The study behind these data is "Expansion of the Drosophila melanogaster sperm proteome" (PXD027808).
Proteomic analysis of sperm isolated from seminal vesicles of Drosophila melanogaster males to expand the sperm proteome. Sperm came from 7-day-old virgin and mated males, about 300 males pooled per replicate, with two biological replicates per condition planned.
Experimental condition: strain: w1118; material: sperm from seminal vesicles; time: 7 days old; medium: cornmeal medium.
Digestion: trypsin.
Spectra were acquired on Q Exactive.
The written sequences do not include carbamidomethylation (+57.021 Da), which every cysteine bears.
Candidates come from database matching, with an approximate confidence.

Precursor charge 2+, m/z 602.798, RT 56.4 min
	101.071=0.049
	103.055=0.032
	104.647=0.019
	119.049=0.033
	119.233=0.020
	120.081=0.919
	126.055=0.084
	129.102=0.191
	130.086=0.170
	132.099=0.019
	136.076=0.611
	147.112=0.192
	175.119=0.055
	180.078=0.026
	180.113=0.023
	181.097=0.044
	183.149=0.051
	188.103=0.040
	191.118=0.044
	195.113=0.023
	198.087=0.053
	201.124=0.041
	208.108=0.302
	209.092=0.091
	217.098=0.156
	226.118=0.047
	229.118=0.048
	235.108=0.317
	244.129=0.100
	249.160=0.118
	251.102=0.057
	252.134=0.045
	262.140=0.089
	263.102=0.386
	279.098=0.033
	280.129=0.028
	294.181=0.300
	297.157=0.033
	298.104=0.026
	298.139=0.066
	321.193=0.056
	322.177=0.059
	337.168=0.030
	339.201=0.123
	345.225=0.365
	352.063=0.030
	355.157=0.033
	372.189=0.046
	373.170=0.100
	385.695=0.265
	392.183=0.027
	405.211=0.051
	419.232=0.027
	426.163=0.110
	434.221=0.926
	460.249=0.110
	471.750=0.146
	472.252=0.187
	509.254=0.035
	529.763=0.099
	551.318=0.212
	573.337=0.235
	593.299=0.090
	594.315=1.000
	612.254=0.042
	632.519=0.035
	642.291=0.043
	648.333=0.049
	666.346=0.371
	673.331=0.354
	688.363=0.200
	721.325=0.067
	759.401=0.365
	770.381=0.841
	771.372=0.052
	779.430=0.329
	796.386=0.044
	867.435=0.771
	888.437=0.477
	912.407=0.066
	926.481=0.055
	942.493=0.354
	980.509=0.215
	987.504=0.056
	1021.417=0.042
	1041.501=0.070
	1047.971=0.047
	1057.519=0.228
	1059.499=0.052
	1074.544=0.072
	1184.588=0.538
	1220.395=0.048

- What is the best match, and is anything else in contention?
  FDYIDKEFK (99%)

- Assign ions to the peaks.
  m/z 120.081: Imm-F
m/z 136.076: Imm-Y
m/z 263.102: b2
m/z 666.346: y5
m/z 942.493: y7
m/z 779.430: y6
m/z 235.108: a2
m/z 294.181: y2
m/z 1057.519: y8
m/z 551.318: y4
m/z 147.112: y1
m/z 129.102: y1-H2O
m/z 130.086: y1-NH3
m/z 471.750: y7++
m/z 426.163: b3
m/z 373.170: int. DKE
m/z 405.211: y3-H2O
m/z 648.333: y5-H2O
m/z 392.183: int. DYI

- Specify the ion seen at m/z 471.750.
  The peak at m/z 471.750 is the ion y7++, which here means the last 7 residues (YIDKEFK), charge 2+.

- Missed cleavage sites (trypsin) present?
  Cleavage was missed after K6, for a total of 1.

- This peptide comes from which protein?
  Male fertility factor kl5 (kl-5, Q5LJN5), residues 1616 to 1624.